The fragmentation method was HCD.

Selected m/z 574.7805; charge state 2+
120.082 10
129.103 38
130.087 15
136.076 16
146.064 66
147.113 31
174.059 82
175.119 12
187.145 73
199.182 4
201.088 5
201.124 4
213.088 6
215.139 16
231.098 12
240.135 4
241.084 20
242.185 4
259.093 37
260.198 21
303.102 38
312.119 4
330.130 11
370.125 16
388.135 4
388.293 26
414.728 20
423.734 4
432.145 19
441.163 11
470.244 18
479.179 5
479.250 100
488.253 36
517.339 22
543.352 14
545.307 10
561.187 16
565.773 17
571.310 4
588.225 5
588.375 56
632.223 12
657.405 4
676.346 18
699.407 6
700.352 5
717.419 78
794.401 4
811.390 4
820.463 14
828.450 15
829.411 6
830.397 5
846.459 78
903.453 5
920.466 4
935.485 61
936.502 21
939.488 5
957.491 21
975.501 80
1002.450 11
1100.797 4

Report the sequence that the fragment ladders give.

The precursor, m/z 574.7805 with charge state 2+, has neutral mass 1147.546 Da.

y ions read from the C-terminal end; the starting point is water plus a proton (19.018):
y1 147.113: +128.095 = K
y2 260.198: +113.085 = L/I
y3 388.293: +128.095 = K
y4 517.339: +129.046 = E
y5 588.375: +71.036 = A
y6 717.419: +129.044 = E
y7 846.459: +129.040 = E
y8 975.501: +129.042 = E
How far from the last y ion to MH+? 173.05 = M with the terminal +42.01

Start at 1.007 (a proton) and follow the b series from the N-terminus:
b1 174.059: +173.052 = M with the terminal +42.01
b2 303.102: +129.043 = E
b3 432.145: +129.043 = E
b4 561.187: +129.042 = E
b5 632.223: +71.036 = A
b 1002.450: +370.227 = a gap that this step does not resolve
Taking water and the last b ion from MH+ leaves 128.09 = K

Peptide: [+42.0106]-MEEEAEKLK | calculated mass: 1147.543 Da. The mass differences alone cannot distinguish L from I.

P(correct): 99%
Labelled peaks: 479.250 -> y8-H2O^2 | 174.059 -> b1 | 975.501 -> y8 | 846.459 -> y7 | 717.419 -> y6 | 146.064 -> a1 | 588.375 -> y5 | 129.103 -> y1-H2O | 303.102 -> b2 | 259.093 -> internal EE | 488.253 -> y8^2 | 147.113 -> y1 | 388.293 -> y3 | 517.339 -> y4 | 957.491 -> y8-H2O | 260.198 -> y2 | 414.728 -> y7-H2O^2 | 241.084 -> internal EE-H2O | 432.145 -> b3 | 565.773 -> precursor-H2O^2 | 561.187 -> b4 | 370.125 -> internal EEE-H2O | 828.450 -> y7-H2O | 130.087 -> y1-NH3 | 632.223 -> b5 | 231.098 -> internal EE-CO | 1002.450 -> b8 | 330.130 -> internal EEA | 699.407 -> y6-H2O | 201.088 -> internal EA | 388.135 -> internal EEE | 242.185 -> y2-H2O | 423.734 -> y7^2 | 312.119 -> internal EEA-H2O